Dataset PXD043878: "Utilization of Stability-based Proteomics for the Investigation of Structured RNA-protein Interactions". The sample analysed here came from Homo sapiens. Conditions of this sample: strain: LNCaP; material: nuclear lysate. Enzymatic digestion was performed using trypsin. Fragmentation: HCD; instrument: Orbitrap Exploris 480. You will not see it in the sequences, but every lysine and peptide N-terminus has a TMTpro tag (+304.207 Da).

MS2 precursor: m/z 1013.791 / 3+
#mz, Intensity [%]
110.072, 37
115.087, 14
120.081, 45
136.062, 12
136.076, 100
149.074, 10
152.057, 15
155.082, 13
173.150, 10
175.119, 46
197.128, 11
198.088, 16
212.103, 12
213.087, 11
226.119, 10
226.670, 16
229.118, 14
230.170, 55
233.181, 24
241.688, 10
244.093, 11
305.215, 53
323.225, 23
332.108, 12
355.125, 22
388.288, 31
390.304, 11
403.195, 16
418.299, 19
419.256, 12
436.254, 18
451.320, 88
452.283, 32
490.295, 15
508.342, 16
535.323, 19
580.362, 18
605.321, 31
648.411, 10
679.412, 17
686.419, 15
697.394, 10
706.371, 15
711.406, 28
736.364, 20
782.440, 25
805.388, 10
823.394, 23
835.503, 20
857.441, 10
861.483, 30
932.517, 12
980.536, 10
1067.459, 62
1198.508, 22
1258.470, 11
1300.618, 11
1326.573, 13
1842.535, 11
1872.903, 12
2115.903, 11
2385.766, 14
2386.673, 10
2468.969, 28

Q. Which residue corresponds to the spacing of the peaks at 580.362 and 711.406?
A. A gap of 131.044 fits methionine (M), residue mass 131.040.

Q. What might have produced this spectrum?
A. NADMSEDMQQDAVDCATQAMEK (prob. 99%)

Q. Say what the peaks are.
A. {"intact tag": 305.215, "SED internal": 332.108, "b1": 419.256, "y1": 451.320, "b2": 490.295, "y2": 580.362, "b3": 605.321, "y3": 711.406, "b4": 736.364, "y4": 782.440, "b5-H2O": 805.388, "b5": 823.394, "b7": 1067.459, "b8": 1198.508, "y9": 1300.618, "b9": 1326.573}

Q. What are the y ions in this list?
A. y1, y2, y3, y4 and y9.

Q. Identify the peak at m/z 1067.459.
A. You are looking at b7 at m/z 1067.459, which corresponds to the first 7 residues (NADMSED), charge 1+.